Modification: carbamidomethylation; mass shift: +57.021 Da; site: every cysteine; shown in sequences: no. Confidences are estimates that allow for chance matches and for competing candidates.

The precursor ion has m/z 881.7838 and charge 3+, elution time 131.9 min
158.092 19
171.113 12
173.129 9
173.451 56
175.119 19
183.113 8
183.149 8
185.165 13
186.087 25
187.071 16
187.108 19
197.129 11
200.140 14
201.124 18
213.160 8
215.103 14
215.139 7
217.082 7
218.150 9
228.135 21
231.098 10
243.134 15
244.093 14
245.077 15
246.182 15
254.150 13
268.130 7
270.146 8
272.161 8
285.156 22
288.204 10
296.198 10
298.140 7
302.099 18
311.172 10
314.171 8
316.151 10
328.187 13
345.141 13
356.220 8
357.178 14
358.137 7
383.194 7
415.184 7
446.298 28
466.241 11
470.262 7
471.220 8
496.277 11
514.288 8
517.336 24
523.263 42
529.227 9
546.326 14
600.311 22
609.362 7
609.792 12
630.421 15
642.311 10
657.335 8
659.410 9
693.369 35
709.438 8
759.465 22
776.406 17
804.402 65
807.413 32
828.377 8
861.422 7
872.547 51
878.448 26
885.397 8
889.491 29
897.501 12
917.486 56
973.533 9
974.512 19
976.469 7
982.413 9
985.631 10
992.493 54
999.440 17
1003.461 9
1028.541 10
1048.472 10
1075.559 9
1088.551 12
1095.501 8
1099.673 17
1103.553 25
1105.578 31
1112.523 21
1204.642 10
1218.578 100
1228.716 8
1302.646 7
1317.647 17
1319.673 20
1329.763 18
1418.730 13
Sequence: NAVDELNENILVDVLNANGIGGYAR
P(correct): 99%
Other candidates: none close
Modified residues: none | Elemental formula: C113H183N33O40 | Theoretical neutral mass: 2642.3300 Da | Precursor mass error: -0.2 ppm | Intensity explained: 33% | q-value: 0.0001 | Protein: LytR/CpsA/Psr regulator C-terminal domain-containing protein (HMPREF0397_1146, D5RD61) | Location: 150-174 | Organism: Fusobacterium nucleatum | Neutral mass: 2642.330 Da | Stretches of unproven order: N1-A2, D4-E5, N7-E8, G19-I20, G22-A24
Marked peaks: [(158.092, "a_2"), (175.119, "y_1"), (186.087, "b_2"), (228.135, "GIG internal"), (268.130, "b_3-NH3"), (285.156, "b_3"), (314.171, "VDV internal"), (328.187, "LVD internal"), (357.178, "ELN internal"), (358.137, "NEN internal"), (415.184, "AVDE internal"), (466.241, "y_4"), (470.262, "ENIL internal"), (471.220, "LNEN internal"), (523.263, "y_5"), (529.227, "b_5"), (642.311, "b_6"), (693.369, "y_7"), (807.413, "y_8"), (861.422, "y_9-NH3"), (878.448, "y_9"), (885.397, "b_8"), (982.413, "b_9-NH3"), (992.493, "y_10"), (999.440, "b_9"), (1088.551, "y_11-NH3"), (1095.501, "b_10-NH3"), (1105.578, "y_11"), (1112.523, "b_10"), (1204.642, "y_12"), (1302.646, "y_13-NH3"), (1319.673, "y_13"), (1418.730, "y_14")]

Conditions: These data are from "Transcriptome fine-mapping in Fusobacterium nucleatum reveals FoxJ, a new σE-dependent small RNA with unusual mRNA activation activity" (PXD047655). The sample was obtained from Fusobacterium nucleatum subsp. nucleatum ATCC 23726. Experimental condition: strain: ATCC 23726; material: cells; genome: NZ_CP028109.1. Proteolysis: trypsin. Measured on Orbitrap Fusion (HCD).